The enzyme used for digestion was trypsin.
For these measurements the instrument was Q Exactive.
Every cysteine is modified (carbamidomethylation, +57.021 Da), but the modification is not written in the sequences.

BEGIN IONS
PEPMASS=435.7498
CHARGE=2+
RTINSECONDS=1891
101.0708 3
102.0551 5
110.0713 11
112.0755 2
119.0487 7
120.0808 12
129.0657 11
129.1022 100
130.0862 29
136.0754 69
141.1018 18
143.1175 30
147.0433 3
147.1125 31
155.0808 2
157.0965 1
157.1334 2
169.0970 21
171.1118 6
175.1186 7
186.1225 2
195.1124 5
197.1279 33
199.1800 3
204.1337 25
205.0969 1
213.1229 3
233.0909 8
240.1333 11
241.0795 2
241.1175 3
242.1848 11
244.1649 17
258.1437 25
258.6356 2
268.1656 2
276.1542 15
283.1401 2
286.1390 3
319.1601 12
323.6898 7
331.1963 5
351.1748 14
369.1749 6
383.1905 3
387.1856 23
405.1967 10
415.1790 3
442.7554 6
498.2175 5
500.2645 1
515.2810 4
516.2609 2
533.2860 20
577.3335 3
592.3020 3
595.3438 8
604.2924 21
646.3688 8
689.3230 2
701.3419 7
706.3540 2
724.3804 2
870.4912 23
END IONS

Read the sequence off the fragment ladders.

The neutral mass calculated from the precursor m/z 435.7498 and charge 2+ is 869.485 Da.

The y ladder begins at 19.018 (water plus a proton) and is read from the C-terminus:
y1 147.1125: +128.0947 = K
y2 276.1542: +129.0417 = E
y3 405.1967: +129.0425 = E
y4 533.2860: +128.0893 = K
y5 646.3688: +113.0828 = L/I
Intact peptide (MH+) less the final y ion: 224.12 = a stretch that the mass alone does not identify

b series | from N-terminus | start H+ (1.007):
b ion 595.3438: +594.3365 = a stretch that the mass alone does not identify
b ion 724.3804: +129.0366 = E
From the end of the b ladder to the whole peptide (MH+, less water): 128.10 = K

So far the sequence reads <224.12>LKEEK, with masses in place of the unread parts. I and L are not distinguished.

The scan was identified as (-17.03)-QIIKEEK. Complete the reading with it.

- (-17.03)-QI: calculated 224.116, observed 224.12
The whole peptide comes to 869.486 Da, against 869.485 measured.

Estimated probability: 99%
Annotation:
101.0708  imm(Q)
102.0551  imm(E)
129.1022  y1-H2O
130.0862  y1-NH3
147.1125  y1
197.1279  a2
258.1437  y2-H2O
258.6356  y4-NH3^2+
276.1542  y2
323.6898  y5^2+
387.1856  y3-H2O
405.1967  y3
515.2810  y4-H2O
516.2609  y4-NH3
533.2860  y4
577.3335  b5-H2O
595.3438  b5
646.3688  y5
724.3804  b6
870.4912  p